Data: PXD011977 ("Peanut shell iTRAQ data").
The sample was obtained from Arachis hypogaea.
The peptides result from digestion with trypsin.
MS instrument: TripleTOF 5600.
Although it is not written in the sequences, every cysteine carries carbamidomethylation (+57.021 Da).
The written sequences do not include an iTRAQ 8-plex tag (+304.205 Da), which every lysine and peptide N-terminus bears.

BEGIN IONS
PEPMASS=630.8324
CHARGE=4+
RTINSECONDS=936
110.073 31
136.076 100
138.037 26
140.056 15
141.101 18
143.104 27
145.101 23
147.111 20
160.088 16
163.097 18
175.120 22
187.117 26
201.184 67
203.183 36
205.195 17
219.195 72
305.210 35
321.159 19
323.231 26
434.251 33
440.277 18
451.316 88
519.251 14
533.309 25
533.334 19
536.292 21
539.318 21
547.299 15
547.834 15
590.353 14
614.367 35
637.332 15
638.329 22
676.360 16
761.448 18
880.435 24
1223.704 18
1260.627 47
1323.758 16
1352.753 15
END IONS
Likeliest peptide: EVEKEEYNEFYK selected as M+1
Estimated confidence: toss-up
Next best: EVEKEEYN[Deamidated]EFYK - long shot
Either deamidation, or the instrument picked a heavier isotope.
Measured neutral mass: 2519.300 Da (M+1 peak)
Assignments (first sequence):
* 136.076 = Imm-Y
* 451.316 = y1
* 305.210 = intact tag
* 434.251 = b1
* 539.318 = b4-NH3++
* 761.448 = y3
* 1223.704 = b5
* 547.834 = b4++
* 1352.753 = b6